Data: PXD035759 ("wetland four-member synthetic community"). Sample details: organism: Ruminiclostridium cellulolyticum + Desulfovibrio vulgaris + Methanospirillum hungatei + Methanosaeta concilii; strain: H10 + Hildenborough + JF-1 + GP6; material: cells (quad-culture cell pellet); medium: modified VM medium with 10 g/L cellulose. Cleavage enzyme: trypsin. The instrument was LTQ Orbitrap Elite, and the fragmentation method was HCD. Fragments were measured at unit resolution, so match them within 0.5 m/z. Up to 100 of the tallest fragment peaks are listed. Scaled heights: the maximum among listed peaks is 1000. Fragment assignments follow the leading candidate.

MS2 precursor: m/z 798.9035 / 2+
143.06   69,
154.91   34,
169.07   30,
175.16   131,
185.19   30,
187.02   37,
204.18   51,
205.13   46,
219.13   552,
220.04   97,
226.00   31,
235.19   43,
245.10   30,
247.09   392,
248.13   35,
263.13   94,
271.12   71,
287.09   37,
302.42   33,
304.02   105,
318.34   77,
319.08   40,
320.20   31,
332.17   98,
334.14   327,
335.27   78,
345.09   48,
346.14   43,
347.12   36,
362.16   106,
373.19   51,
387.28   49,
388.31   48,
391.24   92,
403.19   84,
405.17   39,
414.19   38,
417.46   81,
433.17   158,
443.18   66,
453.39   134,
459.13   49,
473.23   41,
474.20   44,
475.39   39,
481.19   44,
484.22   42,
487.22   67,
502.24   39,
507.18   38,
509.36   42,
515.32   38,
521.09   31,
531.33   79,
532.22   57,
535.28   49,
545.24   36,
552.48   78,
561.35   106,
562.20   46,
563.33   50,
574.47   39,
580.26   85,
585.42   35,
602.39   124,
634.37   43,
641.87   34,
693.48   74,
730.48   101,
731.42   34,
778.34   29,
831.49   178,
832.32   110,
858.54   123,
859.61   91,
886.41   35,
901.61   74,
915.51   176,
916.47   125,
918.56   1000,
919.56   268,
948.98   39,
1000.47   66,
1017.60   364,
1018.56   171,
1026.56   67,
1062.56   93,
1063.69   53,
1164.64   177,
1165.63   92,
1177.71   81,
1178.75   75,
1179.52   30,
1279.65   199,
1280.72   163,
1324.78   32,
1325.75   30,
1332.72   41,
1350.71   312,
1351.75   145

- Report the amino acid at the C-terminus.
  Arginine, written R.

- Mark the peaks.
  175.16 = y1, 219.13 = a2, 247.09 = b2, 287.09 = y2-NH3, 318.34 = b3, 405.17 = a4, 417.46 = y3, 433.17 = b4, 509.36 = y9²⁺, 531.33 = y4, 580.26 = b5, 585.42 = y5-NH3, 602.39 = y5, 730.48 = y6, 731.42 = y6 M+1, 831.49 = y7, 832.32 = y7 M+1, 918.56 = y8, 919.56 = y8 M+1, 1017.60 = y9, 1018.56 = y9 M+1, 1164.64 = y10, 1165.63 = y10 M+1, 1279.65 = y11, 1280.72 = y11 M+1, 1332.72 = y12-H2O, 1350.71 = y12, 1351.75 = y12 M+1

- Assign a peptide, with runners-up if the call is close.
  1) VFADFVSTQANIER | 0.99